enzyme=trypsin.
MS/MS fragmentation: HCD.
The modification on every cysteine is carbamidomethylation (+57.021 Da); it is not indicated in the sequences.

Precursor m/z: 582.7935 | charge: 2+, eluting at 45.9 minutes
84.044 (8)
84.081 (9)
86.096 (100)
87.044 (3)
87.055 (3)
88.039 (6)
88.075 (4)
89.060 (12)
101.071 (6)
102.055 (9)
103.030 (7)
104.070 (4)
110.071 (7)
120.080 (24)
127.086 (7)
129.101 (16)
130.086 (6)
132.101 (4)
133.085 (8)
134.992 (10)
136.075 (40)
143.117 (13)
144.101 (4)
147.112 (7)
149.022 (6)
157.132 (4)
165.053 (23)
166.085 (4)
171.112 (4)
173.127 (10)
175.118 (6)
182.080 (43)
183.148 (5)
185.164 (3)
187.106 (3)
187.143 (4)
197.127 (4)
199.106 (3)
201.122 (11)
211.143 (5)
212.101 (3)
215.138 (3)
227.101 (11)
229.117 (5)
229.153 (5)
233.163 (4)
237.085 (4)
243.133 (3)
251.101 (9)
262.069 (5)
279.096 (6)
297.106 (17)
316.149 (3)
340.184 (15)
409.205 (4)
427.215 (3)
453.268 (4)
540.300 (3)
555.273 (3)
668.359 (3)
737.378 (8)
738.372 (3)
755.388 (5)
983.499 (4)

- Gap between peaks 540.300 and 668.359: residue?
  A gap of 128.059 fits glutamine (Q), residue mass 128.059.

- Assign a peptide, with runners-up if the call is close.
  IPELSQSLDY (secure)

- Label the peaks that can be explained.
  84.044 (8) imm. E-H2O
84.081 (9) unassigned
86.096 (100) imm. L/I
87.044 (3) unassigned
87.055 (3) unassigned
88.039 (6) imm. D
88.075 (4) unassigned
89.060 (12) unassigned
101.071 (6) imm. Q
102.055 (9) imm. E
103.030 (7) unassigned
104.070 (4) unassigned
110.071 (7) unassigned
120.080 (24) unassigned
127.086 (7) unassigned
129.101 (16) unassigned
130.086 (6) unassigned
132.101 (4) unassigned
133.085 (8) unassigned
134.992 (10) unassigned
136.075 (40) imm. Y
143.117 (13) unassigned
144.101 (4) unassigned
147.112 (7) unassigned
149.022 (6) unassigned
157.132 (4) unassigned
165.053 (23) unassigned
166.085 (4) unassigned
171.112 (4) unassigned
173.127 (10) internal-LS-CO
175.118 (6) unassigned
182.080 (43) y1
183.148 (5) a2
185.164 (3) unassigned
187.106 (3) unassigned
187.143 (4) unassigned
197.127 (4) unassigned
199.106 (3) internal-PE-CO
201.122 (11) internal-LS
211.143 (5) b2
212.101 (3) unassigned
215.138 (3) internal-EL-CO
227.101 (11) internal-PE
229.117 (5) internal-LD
229.153 (5) unassigned
233.163 (4) unassigned
237.085 (4) unassigned
243.133 (3) internal-EL
251.101 (9) unassigned
262.069 (5) unassigned
279.096 (6) y2-H2O
297.106 (17) y2
316.149 (3) internal-SLD
340.184 (15) b3
409.205 (4) unassigned
427.215 (3) internal-PELS
453.268 (4) b4
540.300 (3) b5
555.273 (3) internal-PELSQ
668.359 (3) b6
737.378 (8) b7-H2O
738.372 (3) unassigned
755.388 (5) b7
983.499 (4) b9

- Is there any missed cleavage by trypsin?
  None present.